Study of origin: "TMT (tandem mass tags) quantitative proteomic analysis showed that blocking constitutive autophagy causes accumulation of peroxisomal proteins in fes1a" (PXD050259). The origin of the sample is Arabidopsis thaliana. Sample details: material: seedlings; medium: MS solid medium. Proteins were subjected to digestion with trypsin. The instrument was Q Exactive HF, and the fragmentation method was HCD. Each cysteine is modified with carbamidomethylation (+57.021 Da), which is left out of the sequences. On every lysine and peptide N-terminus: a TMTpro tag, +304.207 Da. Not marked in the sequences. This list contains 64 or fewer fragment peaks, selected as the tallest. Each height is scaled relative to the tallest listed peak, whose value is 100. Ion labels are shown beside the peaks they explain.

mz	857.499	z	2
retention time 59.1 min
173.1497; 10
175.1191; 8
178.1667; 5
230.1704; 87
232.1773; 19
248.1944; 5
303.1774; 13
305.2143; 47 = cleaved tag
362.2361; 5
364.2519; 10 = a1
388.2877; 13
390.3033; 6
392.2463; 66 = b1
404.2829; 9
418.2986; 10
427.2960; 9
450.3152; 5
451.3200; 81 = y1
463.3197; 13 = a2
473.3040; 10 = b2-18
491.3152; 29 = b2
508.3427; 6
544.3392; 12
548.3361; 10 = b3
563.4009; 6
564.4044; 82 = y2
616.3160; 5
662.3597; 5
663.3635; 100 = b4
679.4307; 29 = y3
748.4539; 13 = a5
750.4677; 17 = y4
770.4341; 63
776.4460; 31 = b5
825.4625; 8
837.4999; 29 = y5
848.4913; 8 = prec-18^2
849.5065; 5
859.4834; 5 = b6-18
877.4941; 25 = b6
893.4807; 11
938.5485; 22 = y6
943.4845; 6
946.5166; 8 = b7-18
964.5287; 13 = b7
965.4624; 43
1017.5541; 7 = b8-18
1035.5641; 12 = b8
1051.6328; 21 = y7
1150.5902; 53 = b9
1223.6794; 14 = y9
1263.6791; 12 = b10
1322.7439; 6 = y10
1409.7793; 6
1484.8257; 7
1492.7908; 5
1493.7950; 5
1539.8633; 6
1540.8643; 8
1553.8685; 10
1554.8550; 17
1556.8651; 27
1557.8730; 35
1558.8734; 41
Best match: SVGDLTSADLK
Estimated confidence: high
PTMs: only the fixed ones; Calculated monoisotopic mass: 1712.9806 Da; Explained intensity: 59%; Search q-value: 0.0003; Protein: Phosphoglycerate kinase 1, chloroplastic (PGK1, Q9LD57); Position in protein: 81-91; Taxon: Arabidopsis thaliana; Observed mass: 1712.983 Da; Residues whose order the peaks leave open: none